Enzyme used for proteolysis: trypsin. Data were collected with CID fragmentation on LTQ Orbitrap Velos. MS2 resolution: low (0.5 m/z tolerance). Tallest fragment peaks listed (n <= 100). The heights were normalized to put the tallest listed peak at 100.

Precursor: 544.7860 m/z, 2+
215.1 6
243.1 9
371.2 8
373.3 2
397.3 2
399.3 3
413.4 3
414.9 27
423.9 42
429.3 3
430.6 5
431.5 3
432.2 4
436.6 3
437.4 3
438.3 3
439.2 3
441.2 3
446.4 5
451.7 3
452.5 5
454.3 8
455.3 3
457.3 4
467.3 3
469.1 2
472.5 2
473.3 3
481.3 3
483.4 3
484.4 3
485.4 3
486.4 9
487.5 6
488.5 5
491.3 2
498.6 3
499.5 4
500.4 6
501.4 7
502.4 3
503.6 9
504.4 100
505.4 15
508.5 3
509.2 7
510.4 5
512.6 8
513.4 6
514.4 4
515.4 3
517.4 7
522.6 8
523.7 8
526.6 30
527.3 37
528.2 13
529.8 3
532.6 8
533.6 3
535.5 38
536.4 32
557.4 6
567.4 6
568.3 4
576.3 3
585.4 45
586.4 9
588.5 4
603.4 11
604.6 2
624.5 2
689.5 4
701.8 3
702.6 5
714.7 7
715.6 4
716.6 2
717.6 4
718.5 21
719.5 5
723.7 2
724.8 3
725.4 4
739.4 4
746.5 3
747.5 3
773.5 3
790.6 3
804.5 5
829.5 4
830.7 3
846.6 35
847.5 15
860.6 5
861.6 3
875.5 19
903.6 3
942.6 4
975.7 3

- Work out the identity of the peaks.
  504.4 -> y4, 603.4 -> y5, 718.5 -> y6, 846.6 -> y7, 423.9 -> y7 2+, 243.1 -> b2, 371.2 -> b3, 486.4 -> b4, 585.4 -> b5, 942.6 -> b8, 414.9 -> y7-H2O 2+, 567.4 -> b5-H2O, 535.5 -> precursor-H2O 2+, 505.4 -> y4 isotope, 604.6 -> y5 isotope, 719.5 -> y6 isotope, 847.5 -> y7 isotope

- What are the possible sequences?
  1. LEQDVPLM(+15.99)K | almost certain, 99%

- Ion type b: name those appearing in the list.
  b2, b3, b4, b5 and b8.

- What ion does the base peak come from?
  The peak at m/z 504.4 is the ion y4, which here means the last 4 residues (PLMK), charge 1+.